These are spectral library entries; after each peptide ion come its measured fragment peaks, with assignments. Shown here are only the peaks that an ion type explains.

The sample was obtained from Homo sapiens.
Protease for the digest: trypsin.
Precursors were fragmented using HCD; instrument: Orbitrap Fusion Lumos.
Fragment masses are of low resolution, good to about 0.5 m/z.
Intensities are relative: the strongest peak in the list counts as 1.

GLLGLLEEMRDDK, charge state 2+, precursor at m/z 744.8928
1. (129.15,0.09) <y1-H2O>
2. (143.16,0.33) <a2>
3. (147.15,0.10) <y1>
4. (171.15,0.27) <b2>
5. (262.15,0.26) <y2>
6. (284.21,0.29) <b3>
7. (313.27,0.20) <a4>
8. (341.24,0.45) <b4>
9. (426.31,0.36) <a5>
10. (454.35,0.24) <b5>
11. (518.50,0.14) <y8^2+>
12. (533.30,0.10) <y4>
13. (574.99,0.15) <y9^2+>
14. (603.43,0.26) <y10^2+>
15. (660.10,0.46) <y11^2+>
16. (664.34,0.20) <y5>
17. (665.31,0.09) <y5 isotope>
18. (793.40,0.30) <y6>
19. (794.40,0.16) <y6 isotope>
20. (904.36,0.08) <y7-H2O>
21. (922.41,0.66) <y7>
22. (923.44,0.21) <y7 isotope>
23. (1017.47,0.08) <y8-H2O>
24. (1035.47,1.00) <y8>
25. (1036.51,0.41) <y8 isotope>
26. (1148.56,0.23) <y9>
27. (1149.53,0.10) <y9 isotope>
28. (1187.56,0.07) <y10-H2O>
29. (1205.59,0.87) <y10>
30. (1206.57,0.35) <y10 isotope>
31. (1227.66,0.16) <b11>
32. (1228.65,0.12) <b11 isotope>
33. (1318.71,0.19) <y11>
34. (1319.68,0.09) <y11 isotope>
35. (1342.69,0.09) <b12>
Probability correct: 99%